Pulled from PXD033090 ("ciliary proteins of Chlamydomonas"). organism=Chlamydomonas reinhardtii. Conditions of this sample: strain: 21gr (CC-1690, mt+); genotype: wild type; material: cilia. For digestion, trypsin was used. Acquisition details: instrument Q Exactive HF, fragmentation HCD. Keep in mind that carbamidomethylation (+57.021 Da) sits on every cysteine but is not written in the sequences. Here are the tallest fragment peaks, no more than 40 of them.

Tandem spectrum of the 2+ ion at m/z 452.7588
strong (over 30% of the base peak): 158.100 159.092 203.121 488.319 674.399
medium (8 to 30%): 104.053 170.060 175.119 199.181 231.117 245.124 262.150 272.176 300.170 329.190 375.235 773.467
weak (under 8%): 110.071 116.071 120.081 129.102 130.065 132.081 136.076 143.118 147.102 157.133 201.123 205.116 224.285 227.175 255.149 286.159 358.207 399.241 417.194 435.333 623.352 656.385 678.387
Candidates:
1) MVWIISR | 0.99
Calculated monoisotopic mass: 903.5000 Da
Intensity explained: 79%
Bonds covered: 6 of 6
Observed mass: 903.503 Da
Residues whose order the peaks leave open: none
Ion assignments: a2 (203.121), y5 (674.399), imm(W) (159.092), y4 (488.319), y3 (375.235), imm(M) (104.053), internal WI-CO (272.176), y1 (175.119), b2 (231.117), internal II-CO (199.181), y5-NH3++ (329.190), internal WI (300.170), y6 (773.467), y2 (262.150), y2-NH3 (245.124), internal II (227.175), internal IS (201.123), y3-NH3 (358.207), b3 (417.194), y5-H2O (656.385), internal VWI (399.241)